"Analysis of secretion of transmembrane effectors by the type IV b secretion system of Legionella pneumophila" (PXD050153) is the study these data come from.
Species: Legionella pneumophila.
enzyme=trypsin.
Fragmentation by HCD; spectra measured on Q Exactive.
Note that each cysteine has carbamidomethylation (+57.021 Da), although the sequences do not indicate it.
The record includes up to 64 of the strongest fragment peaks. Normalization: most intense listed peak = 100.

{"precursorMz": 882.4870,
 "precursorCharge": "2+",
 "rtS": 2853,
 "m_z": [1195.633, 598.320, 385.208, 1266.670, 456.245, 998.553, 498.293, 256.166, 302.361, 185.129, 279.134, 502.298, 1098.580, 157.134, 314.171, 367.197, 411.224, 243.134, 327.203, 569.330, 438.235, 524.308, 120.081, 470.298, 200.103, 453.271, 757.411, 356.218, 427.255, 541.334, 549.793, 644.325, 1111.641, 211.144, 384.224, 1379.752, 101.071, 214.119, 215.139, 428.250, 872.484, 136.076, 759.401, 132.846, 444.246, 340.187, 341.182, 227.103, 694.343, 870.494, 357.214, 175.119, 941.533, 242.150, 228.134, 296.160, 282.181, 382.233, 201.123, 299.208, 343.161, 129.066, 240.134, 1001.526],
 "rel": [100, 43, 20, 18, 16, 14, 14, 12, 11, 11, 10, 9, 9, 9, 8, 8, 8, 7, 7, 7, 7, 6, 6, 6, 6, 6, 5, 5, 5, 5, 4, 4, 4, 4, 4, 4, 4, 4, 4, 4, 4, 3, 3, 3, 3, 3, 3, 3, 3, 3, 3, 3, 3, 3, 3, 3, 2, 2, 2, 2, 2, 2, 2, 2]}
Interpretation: AALELAPPELAADIAE[+14.0157]R
Chance of being right: 0.85
Modifications: methylation on E16
Protein's organism: Legionella pneumophila
What each peak is:
- y11, 1195.633
- y11^2, 598.320
- b4, 385.208
- y12, 1266.670
- b5, 498.293
- b3, 256.166
- internal AL, 185.129
- y4, 502.298
- y10, 1098.580
- internal AL-CO, 157.134
- internal ALE, 314.171
- b4-H2O, 367.197
- internal ELAP, 411.224
- internal LE, 243.134
- b6, 569.330
- a5, 470.298
- internal LEL, 356.218
- internal ALEL, 427.255
- a6, 541.334
- y10^2, 549.793
- y13, 1379.752
- internal LE-CO, 215.139
- y8, 872.484
- y7, 759.401
- internal PEL, 340.187
- internal PE, 227.103
- a4, 357.214
- y1, 175.119
- internal ALE-H2O, 296.160
- internal LAP, 282.181
- y9, 1001.526